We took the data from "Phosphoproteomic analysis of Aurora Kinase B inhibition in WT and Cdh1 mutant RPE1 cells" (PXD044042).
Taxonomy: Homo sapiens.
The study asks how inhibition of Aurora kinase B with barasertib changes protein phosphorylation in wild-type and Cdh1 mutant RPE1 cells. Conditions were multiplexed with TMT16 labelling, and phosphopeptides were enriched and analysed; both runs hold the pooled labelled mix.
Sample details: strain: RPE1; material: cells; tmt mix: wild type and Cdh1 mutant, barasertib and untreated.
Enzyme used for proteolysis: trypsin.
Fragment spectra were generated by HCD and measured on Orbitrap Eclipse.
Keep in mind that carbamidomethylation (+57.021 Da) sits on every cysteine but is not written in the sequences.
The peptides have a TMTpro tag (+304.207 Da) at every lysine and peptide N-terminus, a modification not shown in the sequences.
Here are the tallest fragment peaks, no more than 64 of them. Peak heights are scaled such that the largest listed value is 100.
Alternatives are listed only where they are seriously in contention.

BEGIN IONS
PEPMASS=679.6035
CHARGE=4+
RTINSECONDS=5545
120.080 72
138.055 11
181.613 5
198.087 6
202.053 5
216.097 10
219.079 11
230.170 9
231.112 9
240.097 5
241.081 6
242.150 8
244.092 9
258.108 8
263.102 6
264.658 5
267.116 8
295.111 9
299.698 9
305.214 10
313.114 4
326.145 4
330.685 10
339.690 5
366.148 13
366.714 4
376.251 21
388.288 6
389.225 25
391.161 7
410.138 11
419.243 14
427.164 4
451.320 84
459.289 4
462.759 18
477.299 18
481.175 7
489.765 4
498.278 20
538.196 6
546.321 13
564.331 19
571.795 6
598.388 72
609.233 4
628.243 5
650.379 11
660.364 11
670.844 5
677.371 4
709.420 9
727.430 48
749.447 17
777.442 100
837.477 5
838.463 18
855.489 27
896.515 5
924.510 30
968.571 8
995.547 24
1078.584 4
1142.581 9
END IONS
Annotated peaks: [(451.32, "y1 +K"), (598.39, "y2 +F"), (299.70, "y2 2+"), (727.43, "y3 +E"), (855.49, "y4 +Q"), (968.57, "y5 +I"), (376.25, "b1 +A"), (477.30, "b2 +T"), (564.33, "b3 +S"), (777.44, "b5 +NV"), (924.51, "b6 +F"), (995.55, "b7 +A"), (1142.58, "b8 +M[+15.9949]"), (709.42, "y3-H2O"), (837.48, "y4-H2O"), (838.46, "y4-NH3"), (419.24, "y4-H2O 2+"), (459.29, "b2-H2O"), (546.32, "b3-H2O"), (660.36, "b4-H2O"), (1078.58, "b8-CH4SO"), (749.45, "a5"), (896.52, "a6"), (198.09, "int. QS-H2O"), (216.10, "int. QS"), (219.08, "int. AM[+15.9949]"), (240.10, "int. QE-H2O"), (242.15, "int. QI"), (244.09, "int. DQ"), (258.11, "int. QE"), (263.10, "int. FD"), (267.12, "int. M[+15.9949]F-CO"), (295.11, "int. M[+15.9949]F"), (366.15, "int. FAM[+15.9949]"), (391.16, "int. FDQ"), (410.14, "int. M[+15.9949]FD"), (481.18, "int. AM[+15.9949]FD"), (538.20, "int. M[+15.9949]FDQ"), (120.08, "immonium F"), (305.21, "intact tag")]
First choice: ATSNVFAM[+15.9949]FDQSQIQEFK
Match probability: 99%
Other possibilities: none
Monoisotopic mass: 2714.3871 Da
Mass error: -0.8 ppm
Share of listed intensity explained: 80%
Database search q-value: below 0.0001